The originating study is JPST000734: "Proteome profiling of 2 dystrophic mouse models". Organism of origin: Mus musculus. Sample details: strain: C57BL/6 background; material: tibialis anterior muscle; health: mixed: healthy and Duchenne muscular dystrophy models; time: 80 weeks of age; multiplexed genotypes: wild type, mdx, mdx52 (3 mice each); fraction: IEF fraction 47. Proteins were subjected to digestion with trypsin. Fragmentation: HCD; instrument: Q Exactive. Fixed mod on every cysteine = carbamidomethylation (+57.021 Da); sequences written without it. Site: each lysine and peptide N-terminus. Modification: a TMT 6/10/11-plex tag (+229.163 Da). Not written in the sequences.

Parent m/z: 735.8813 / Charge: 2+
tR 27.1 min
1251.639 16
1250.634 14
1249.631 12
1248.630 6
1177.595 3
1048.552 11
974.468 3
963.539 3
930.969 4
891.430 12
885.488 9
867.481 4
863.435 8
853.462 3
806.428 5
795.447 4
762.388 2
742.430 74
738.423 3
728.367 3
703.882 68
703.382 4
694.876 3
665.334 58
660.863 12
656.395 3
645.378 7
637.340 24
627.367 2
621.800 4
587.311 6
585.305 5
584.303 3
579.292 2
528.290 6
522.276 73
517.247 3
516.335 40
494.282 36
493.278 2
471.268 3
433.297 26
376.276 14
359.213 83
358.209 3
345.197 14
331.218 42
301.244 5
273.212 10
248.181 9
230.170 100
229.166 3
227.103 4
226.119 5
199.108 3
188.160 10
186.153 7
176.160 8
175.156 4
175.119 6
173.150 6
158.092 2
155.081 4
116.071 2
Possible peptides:
1. EYE[+14.0157]PEM[+15.9949]GK (0.90)
Bond coverage: 7 of 7; Measured neutral mass: 1469.748 Da; Residues whose order the peaks leave open: none
Peak labels: 230.170 (tag ion), 359.213 (b_1), 742.430 (y_5-CH4SO), 522.276 (b_2), 703.882 (precursor-CH4SO^2), 665.334 (b_3), 331.218 (a_1), 516.335 (y_3-CH4SO), 494.282 (a_2), 433.297 (y_2), 637.340 (a_3), 376.276 (y_1), 891.430 (b_5), 1048.552 (y_7-CH4SO), 885.488 (y_6-CH4SO), 863.435 (a_5), 645.378 (y_4-CH4SO), 806.428 (y_5), 227.103 (internal PE), 974.468 (b_6-CH4SO), 199.108 (internal PE-CO), 762.388 (b_4)